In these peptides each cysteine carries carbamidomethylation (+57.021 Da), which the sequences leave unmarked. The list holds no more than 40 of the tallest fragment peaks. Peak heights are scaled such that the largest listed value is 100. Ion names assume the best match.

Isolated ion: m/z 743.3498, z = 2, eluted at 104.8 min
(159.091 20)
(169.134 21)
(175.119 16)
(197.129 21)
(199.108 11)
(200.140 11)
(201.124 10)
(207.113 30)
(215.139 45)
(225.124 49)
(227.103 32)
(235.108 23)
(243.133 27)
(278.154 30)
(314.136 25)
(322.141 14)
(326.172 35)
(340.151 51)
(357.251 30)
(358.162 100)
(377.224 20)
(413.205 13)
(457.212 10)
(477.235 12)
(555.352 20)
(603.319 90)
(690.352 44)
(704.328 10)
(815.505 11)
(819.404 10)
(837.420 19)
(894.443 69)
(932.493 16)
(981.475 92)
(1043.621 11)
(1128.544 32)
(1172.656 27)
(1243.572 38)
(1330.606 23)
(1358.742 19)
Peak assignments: internal PE-28 = 199.108; internal FS-28 = 207.113; a2 = 215.139; b2-18 = 225.124; internal PE = 227.103; internal FS = 235.108; b2 = 243.133; y2 = 278.154; internal SPE = 314.136; internal PEV = 326.172; b3-18 = 340.151; b3 = 358.162; y3 = 377.224; internal SPEV = 413.205; internal PEVM = 457.212; y5 = 603.319; y6 = 690.352; y7-18 = 819.404; y7 = 837.420; y8 = 894.443; y9 = 981.475; y10 = 1128.544; y11 = 1243.572; y12 = 1330.606
Best hit: (ac)-LSDFSGFSPEVMK - probable
PTMs: acetylation on the N-terminus
Molecular formula: C67H100N14O22S
Error: -0.5 ppm
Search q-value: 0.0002
Precursor neutral mass: 1484.685 Da
Order taken from the database: P9-E10, M12-K13

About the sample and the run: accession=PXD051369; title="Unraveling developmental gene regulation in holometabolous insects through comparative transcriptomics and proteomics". The sample was sourced from Bombyx mori. Cryo-milled whole animals lysed in LDS/DTT, short NuPAGE gel run, in-gel trypsin digestion, C18 StageTips; 50 cm C18 nanoLC, Orbitrap Exploris 480, positive mode, top-20 DDA; MaxQuant LFQ. The sample: material: whole animal; time: pupa, day 3 post-pupation; stage: pupa. The protease here was trypsin. The peptide ions were fragmented by HCD; the mass spectrometer was Orbitrap Exploris 480.